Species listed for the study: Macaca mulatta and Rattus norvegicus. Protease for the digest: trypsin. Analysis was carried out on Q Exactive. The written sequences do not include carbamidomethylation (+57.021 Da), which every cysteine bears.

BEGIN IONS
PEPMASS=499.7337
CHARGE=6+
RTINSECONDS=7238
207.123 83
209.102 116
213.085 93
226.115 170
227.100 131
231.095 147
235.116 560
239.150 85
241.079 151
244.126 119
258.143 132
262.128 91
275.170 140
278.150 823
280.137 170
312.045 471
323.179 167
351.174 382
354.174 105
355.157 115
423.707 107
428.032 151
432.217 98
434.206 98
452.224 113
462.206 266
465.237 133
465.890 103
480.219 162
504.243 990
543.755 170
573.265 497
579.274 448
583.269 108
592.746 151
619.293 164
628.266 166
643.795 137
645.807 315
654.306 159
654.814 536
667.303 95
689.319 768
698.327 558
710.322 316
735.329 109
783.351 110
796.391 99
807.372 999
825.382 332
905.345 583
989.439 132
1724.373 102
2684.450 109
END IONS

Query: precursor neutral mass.
It is 2992.359 Da, since (m/z − 1.00728) × 6 gives that value.

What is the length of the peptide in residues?
It contains 27 residues.

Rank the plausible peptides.
1) KDEGKAPHWTSASLTEAAAHPHS[+79.9663]PEMK - 0.99

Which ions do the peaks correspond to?
207.123 int. PH-CO, 209.102 int. AH, 213.085 int. TE-H2O, 226.115 b2-H2O, 227.100 b2-NH3, 231.095 int. TE, 235.116 int. PH, 244.126 b2, 278.150 y2, 280.137 int. AAH, 351.174 int. AAAH, 355.157 b3-H2O, 423.707 b8-NH3++, 432.217 b8++, 465.890 b13+++, 504.243 y4, 543.755 y10-H3PO4++, 573.265 y5-H3PO4, 579.274 y11-H3PO4++, 592.746 y10++, 619.293 b11++, 628.266 y11++, 643.795 y12-H3PO4++, 645.807 b12-H2O++, 654.814 b12++, 689.319 b13-H2O++, 698.327 b13++, 710.322 y6-H3PO4, 796.391 b15-H2O++, 807.372 y7-H3PO4, 905.345 y7